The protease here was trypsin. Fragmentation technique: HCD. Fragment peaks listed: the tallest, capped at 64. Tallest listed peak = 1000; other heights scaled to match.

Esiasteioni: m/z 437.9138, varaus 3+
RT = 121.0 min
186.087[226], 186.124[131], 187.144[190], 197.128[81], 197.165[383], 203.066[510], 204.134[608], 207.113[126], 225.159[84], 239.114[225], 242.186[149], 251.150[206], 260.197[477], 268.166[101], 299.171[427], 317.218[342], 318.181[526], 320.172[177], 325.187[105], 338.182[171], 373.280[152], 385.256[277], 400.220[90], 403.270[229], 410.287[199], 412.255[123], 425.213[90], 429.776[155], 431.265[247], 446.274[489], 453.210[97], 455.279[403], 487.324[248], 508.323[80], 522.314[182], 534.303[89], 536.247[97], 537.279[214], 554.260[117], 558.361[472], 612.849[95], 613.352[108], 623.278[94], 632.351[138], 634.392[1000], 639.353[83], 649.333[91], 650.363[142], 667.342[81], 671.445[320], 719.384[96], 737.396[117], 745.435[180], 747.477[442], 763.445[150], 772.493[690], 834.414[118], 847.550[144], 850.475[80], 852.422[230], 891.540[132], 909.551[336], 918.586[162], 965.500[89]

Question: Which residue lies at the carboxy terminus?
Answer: K, lysine.

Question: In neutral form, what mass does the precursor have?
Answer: 1310.720 Da, from (m/z − 1.00728) × 3.

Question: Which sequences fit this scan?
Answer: SDSLHTIGQLLK
Match probability: 0.99
Other contenders: none

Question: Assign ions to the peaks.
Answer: 772.493 -> y7 | 203.066 -> b2 | 446.274 -> y8-H2O++ | 260.197 -> y2 | 558.361 -> y5 | 299.171 -> int. IGQ | 455.279 -> y8++ | 909.551 -> y8 | 671.445 -> y6 | 187.144 -> y3++ | 320.172 -> int. SLH-H2O | 338.182 -> int. SLH | 373.280 -> y3 | 242.186 -> y2-H2O | 891.540 -> y8-H2O | 412.255 -> int. IGQL | 613.352 -> y11++ 13C | 453.210 -> int. DSLH | 612.849 -> y11++ | 623.278 -> b6-H2O | 400.220 -> int. TIGQ
Probable co-eluting peptide: GLKPAVLIHPIR, charge 3, m/z 438.62; its peaks: 385.256 -> y3 | 522.314 -> y4 | 847.550 -> y7 | 918.586 -> y8